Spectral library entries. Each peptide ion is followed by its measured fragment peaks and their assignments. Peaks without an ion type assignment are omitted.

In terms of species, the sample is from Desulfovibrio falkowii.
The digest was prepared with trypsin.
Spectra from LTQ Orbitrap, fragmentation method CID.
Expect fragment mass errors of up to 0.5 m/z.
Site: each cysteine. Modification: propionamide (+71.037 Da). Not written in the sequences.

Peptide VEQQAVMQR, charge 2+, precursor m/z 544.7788
303.2	348 <y2>
434.2	1000 <y3>
495.2	274 <y8++>
533.2	987 <y4>
535.8	665 <precursor-H2O++>
604.5	438 <y5>
732.6	830 <y6>
769.4	339 <b7-NH3>
Estimated confidence: confident

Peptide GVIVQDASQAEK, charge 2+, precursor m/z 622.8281
269.9	175 <b3>
276.1	68 <y2>
347.1	79 <y3>
369.1	252 <b4>
475.3	159 <y4>
488.4	218 <y9++>
497.1	156 <b5>
544.7	417 <y10++>
562.2	228 <y5>
612.2	167 <b6>
633.1	136 <y6>
748.3	497 <y7>
749.4	87 <y7 isotope>
876.3	1000 <y8>
877.3	229 <y8 isotope>
898.2	134 <b9>
958.4	66 <y9-NH3>
969.2	169 <b10>
970.3	58 <b10 isotope>
975.3	535 <y9>
976.3	158 <y9 isotope>
1081.2	65 <b11-NH3>
1088.3	78 <y10>
1098.2	537 <b11>
1099.0	364 <b11 isotope>
Estimated confidence: confident

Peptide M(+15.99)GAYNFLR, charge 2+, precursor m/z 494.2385
205.0	245 <b2>
485.5	484 <precursor-H2O++>
549.4	141 <y4>
700.1	77 <b6>
712.4	1000 <y5>
713.5	243 <y5 isotope>
783.3	244 <y6>
784.3	69 <y6 isotope>
796.1	193 <b7-NH3>
840.3	122 <y7>
Estimated confidence: confident